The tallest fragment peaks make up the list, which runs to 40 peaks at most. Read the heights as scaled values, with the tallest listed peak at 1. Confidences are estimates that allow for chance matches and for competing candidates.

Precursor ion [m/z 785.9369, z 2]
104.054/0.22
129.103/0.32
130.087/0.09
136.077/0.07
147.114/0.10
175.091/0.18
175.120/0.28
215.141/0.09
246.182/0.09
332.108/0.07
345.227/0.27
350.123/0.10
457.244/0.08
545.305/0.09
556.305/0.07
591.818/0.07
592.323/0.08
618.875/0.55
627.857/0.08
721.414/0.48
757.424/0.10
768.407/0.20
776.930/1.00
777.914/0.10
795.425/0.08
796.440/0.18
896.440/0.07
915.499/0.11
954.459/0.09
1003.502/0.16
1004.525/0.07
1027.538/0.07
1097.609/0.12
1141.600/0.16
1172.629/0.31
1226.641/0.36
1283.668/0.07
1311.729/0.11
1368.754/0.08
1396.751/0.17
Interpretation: ELGLSREQIAEGLR - very high, 99%
PTMs: none
Monoisotopic mass: 1569.8475 Da
Precursor mass error: +7.5 ppm
Cleavages seen: 8 of 13
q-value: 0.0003
Source protein: UDP-N-acetylmuramoylalanine--D-glutamate ligase (murD, A0A8S0X6Y9)
Location: 306-319
Residues the ladder does not order: L2-R6, E7-Q8
Annotated peaks:
y1+: 175.120
a2+: 215.141
y3+: 345.227
b8++: 457.244
y5+: 545.305
y13++: 721.414
precursor-H2O++: 776.930
y8+: 915.499
b10+: 1097.609
y10-NH3+: 1141.600
b11+: 1226.641
b12+: 1283.668
a13+: 1368.754
b13+: 1396.751

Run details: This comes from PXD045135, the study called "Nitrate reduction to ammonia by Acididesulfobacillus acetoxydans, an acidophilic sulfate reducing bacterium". Species: Acididesulfobacillus acetoxydans. Sample details: strain: DSM 29876; material: cells; medium: anoxic basal medium with glycerol and yeast extract; time: mid-exponential phase; treatment: sulfate as electron acceptor (20 mM sulfate). Proteolytic enzyme: trypsin. The spectra come from Orbitrap Exploris 480, and fragmentation was by HCD.